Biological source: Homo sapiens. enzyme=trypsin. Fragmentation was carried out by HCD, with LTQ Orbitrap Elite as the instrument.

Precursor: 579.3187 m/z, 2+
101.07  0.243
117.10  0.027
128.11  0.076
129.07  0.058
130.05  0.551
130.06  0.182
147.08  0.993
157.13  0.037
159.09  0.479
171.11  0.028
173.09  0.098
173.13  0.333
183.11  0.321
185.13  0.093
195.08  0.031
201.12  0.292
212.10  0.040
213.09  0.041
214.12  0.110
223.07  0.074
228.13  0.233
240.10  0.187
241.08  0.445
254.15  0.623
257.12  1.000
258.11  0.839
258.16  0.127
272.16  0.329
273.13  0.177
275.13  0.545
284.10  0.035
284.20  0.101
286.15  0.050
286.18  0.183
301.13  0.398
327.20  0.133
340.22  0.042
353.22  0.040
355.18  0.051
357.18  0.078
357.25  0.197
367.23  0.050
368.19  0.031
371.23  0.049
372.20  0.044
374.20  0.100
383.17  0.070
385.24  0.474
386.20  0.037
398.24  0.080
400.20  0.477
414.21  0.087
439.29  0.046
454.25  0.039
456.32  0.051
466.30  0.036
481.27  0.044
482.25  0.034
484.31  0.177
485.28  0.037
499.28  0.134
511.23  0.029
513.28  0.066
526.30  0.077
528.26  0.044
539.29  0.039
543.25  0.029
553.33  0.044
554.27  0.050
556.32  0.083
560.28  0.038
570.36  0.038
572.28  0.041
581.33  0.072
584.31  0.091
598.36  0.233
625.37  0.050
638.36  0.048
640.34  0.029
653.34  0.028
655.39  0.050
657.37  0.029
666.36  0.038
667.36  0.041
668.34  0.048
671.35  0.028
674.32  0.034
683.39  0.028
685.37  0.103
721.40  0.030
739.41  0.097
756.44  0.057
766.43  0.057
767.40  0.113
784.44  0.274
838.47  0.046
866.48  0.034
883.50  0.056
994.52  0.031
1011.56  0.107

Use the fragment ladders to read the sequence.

Precursor at m/z 579.3187 and 2+, hence neutral mass 1156.623 Da.

The y ions, taken from the C-terminus, build up from water plus a proton (19.018):
y1 147.08: +128.06 = Q
y2 275.13: +128.05 = Q
y3 374.20: +99.07 = V
y4 560.28: +186.08 = W
y5 674.32: +114.04 = N
Mass difference, last y ion to MH+: 483.31 = a gap, left open

Starting from a proton (1.007), the b series reads from the N-terminus:
b2 201.12: +200.11 = a mass that would fit L/I + S, or T + V
b3 272.16: +71.04 = A
b4 385.24: +113.08 = L/I
b5 484.31: +99.07 = V
b6 598.36: +114.05 = N
b7 784.44: +186.08 = W
b8 883.50: +99.06 = V
b9 1011.56: +128.06 = Q
MH+ less water exceeds the last b ion by 128.06, corresponding to Q

That gives [200.11 Da]ALVNWVQQ; these steps do not settle the rest. L stands for leucine or isoleucine, which have the same mass.

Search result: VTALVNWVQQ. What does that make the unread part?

200.11 = VT (calculated 200.116)
Its calculated mass is 1156.624 Da, and the precursor gives 1156.623.

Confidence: 99%
Labelled peaks:
ion	m/z
imm. Q	101.07
y1-H2O+	129.07
y1-NH3+	130.05
y1+	147.08
internal-AL-CO	157.13
imm. W	159.09
internal-TA	173.09
a2+	173.13
b2-H2O+	183.11
internal-AL	185.13
b2+	201.12
internal-VN	214.12
internal-VQ	228.13
b3-H2O+	254.15
y2-H2O+	257.12
y2-NH3+	258.11
internal-WV-CO	258.16
b3+	272.16
internal-NW-CO	273.13
y2+	275.13
internal-ALV	284.20
internal-WV	286.15
internal-TAL	286.18
internal-NW	301.13
internal-LVN	327.20
y3-NH3+	357.18
a4+	357.25
b4-H2O+	367.23
y3+	374.20
b4+	385.24
internal-ALVN	398.24
internal-VNW	400.20
internal-WVQ	414.21
a5+	456.32
b5-H2O+	466.30
b5+	484.31
internal-LVNW	513.28
internal-NWVQ	528.26
y4-NH3+	543.25
y4+	560.28
a6+	570.36
b6-NH3+	581.33
b6+	598.36
y5+	674.32
a7+	756.44
b7-H2O+	766.43
b7-NH3+	767.40
b7+	784.44
b8-NH3+	866.48
b8+	883.50
b9+	1011.56